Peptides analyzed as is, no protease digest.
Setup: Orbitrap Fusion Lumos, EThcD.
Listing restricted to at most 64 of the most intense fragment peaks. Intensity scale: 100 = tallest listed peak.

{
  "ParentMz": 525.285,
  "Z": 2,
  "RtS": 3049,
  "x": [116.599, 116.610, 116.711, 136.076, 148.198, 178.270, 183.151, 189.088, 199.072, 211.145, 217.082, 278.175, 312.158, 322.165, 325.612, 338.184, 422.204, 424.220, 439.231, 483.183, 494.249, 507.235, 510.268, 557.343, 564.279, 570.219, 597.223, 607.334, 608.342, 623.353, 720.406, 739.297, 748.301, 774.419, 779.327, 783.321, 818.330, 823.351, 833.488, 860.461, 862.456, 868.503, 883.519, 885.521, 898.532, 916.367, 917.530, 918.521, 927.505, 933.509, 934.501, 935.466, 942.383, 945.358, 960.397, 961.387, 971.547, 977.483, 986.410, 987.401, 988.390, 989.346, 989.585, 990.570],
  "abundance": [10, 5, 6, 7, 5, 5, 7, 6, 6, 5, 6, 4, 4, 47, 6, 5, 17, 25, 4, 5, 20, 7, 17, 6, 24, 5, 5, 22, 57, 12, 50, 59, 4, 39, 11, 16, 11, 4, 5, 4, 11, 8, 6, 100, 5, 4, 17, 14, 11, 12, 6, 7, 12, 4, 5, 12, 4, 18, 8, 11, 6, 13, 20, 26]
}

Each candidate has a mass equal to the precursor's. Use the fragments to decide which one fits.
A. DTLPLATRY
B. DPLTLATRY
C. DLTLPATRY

A = DTLPLATRY.

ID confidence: 0.99
Marked peaks: imm(Y) = 136.076, a(2) = 189.088, b(2)-H2O = 199.072, b(2) = 217.082, b(3)-H2O = 312.158, z(2) = 322.165, y(2) = 338.184, y(3)-NH3 = 422.204, z(3)+H = 424.220, y(3) = 439.231, z(4) = 494.249, y(4) = 510.268, z(5) = 607.334, z(5)+H = 608.342, y(5) = 623.353, y(6) = 720.406, y(7) = 833.488, c(8) = 885.521, z(8) = 918.521